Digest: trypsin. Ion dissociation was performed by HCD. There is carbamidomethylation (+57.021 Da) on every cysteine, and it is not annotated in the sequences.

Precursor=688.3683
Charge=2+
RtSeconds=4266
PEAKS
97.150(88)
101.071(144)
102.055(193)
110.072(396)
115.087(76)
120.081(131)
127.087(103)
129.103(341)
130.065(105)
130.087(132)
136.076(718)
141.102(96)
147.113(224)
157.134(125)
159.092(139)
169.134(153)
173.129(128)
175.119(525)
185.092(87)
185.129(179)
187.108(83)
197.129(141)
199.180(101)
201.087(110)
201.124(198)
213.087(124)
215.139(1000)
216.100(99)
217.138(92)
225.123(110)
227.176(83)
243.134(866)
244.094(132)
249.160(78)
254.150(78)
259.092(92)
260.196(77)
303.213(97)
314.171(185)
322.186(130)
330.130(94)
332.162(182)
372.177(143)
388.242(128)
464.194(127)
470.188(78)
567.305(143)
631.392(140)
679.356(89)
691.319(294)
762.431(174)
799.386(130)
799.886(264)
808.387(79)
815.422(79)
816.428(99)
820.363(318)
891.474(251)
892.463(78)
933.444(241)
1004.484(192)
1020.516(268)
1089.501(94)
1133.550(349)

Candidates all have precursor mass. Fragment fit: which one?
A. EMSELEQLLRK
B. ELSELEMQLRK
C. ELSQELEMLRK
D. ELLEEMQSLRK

Option D, ELLEEMQSLRK.

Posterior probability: 99%
Marked peaks: 215.14 [a2] | 243.13 [b2] | 129.10 [y1-18] | 1020.52 [y8] | 891.47 [y7] | 147.11 [y1] | 102.06 [a1] | 762.43 [y6] | 101.07 [immonium Q] | 372.18 [LEE internal] | 567.31 [y9^2] | 631.39 [y5] | 130.09 [y1-17] | 225.12 [b2-18] | 303.21 [y2] | 679.36 [parent-18^2]